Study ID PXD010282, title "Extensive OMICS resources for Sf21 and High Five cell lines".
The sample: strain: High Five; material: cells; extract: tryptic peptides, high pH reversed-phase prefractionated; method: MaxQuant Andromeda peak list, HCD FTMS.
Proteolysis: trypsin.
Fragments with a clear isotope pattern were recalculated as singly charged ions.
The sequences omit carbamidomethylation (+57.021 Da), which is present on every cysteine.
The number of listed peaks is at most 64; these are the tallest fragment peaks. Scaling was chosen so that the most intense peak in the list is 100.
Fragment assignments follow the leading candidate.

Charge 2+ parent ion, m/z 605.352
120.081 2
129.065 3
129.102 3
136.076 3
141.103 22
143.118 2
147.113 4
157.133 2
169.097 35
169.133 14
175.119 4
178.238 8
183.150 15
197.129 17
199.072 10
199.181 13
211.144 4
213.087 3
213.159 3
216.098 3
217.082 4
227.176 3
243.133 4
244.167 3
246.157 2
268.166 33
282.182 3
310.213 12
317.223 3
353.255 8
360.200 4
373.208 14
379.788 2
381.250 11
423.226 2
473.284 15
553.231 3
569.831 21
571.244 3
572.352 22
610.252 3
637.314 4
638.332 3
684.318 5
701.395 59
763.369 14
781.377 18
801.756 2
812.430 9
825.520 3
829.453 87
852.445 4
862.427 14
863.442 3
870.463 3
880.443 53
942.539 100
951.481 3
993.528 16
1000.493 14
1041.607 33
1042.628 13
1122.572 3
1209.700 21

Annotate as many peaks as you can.
y1 +R 175.119
y2 +A 246.157
y3 +N 360.200
y4 +L 473.284
y5 +V 572.352
y6 +E 701.395
y7 +Q 829.453
y8 +L 942.539
y9 +V 1041.607
y10++ +P 569.831
b2 +AP 169.097
b3 +V 268.166
b4 +L 381.250
y7-NH3 812.430
a2 141.103
a4 353.255
prec 1209.700
int(PV-CO) 169.133
int(PV) 197.129
int(VL) 213.159
int(PVL) 310.213

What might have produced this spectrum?
APVLQEVLNAR - confident, 99%

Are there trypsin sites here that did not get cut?
No, none.

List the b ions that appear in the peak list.
b2, b3 and b4.

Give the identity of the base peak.
Assignment for m/z 942.539: y8, i.e. the last 8 residues (LQEVLNAR), charge 1+.

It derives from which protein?
Fanconi anemia group I protein homolog (LOC113492095, A0A7E5VA98, Trichoplusia ni), residues 1294 to 1304.